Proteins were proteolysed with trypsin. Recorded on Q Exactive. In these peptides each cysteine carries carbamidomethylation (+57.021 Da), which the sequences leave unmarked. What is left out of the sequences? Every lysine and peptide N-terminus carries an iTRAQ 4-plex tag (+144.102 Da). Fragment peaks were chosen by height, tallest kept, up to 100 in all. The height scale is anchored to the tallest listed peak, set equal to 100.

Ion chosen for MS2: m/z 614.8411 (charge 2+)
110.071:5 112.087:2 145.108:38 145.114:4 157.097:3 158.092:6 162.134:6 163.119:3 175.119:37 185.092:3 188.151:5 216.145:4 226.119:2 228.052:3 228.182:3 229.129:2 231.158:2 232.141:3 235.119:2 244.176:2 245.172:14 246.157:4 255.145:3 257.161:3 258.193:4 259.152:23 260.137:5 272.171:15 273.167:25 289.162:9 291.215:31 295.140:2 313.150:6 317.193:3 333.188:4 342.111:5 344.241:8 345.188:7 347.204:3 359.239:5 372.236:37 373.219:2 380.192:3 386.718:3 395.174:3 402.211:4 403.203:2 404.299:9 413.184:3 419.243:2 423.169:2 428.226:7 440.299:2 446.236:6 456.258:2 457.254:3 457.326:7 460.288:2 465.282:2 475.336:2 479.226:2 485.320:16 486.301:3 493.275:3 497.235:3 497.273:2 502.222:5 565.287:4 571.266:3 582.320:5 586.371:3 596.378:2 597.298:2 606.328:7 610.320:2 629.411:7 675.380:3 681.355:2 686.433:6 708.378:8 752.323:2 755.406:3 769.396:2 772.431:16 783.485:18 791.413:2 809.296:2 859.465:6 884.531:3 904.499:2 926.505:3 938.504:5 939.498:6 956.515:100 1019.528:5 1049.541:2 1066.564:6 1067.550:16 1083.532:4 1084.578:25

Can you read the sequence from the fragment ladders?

The neutral mass of the precursor (m/z 614.8411, 2+) is 1227.668 Da.

The y-ion series, read from the C-terminus, with a start of 19.018 (water plus a proton):
y1 175.119: +156.101 = R
y3 347.204: +172.085 = maybe A + T; order not shown
y4 460.288: +113.084 = L/I
y6 675.380: +215.092 = maybe N + T, or Q + S; order not shown
y7 772.431: +97.051 = P
y8 859.465: +87.034 = S
y9 956.515: +97.050 = P
How far from the last y ion to MH+? 272.16 = Q with the terminal +144.10

Start at 1.007 (a proton) and follow the b series from the N-terminus:
b1 273.167: +272.160 = Q with the terminal +144.10
b3 457.254: +184.087 = maybe P + S; order not shown
b? 769.396: +312.142 = unidentified residues

Partial sequence: QPSP{215.092}L{172.085}R. L stands for leucine or isoleucine, which have the same mass.

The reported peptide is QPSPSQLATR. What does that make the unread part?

SQ accounts for the 215.092 gap (calc. 215.091).
AT accounts for the 172.085 gap (calc. 172.085).
Peptide mass: 1227.669 Da (calculated).

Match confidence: confident, 99%
Fragment matches: 175.119 -> y1; 347.204 -> y3; 460.288 -> y4; 675.380 -> y6; 772.431 -> y7; 386.718 -> y7²⁺; 859.465 -> y8; 956.515 -> y9; 273.167 -> b1; 457.254 -> b3; 769.396 -> b6; 158.092 -> y1-NH3; 755.406 -> y7-NH3; 938.504 -> y9-H2O; 939.498 -> y9-NH3; 245.172 -> a1; 606.328 -> parent-NH3²⁺; 295.140 -> internal-PSQ-H2O; 313.150 -> internal-PSQ; 497.235 -> internal-PSPSQ; 497.273 -> internal-PSQLA; 610.320 -> internal-PSPSQL; 112.087 -> immonium R-NH3; 145.108 -> tag ion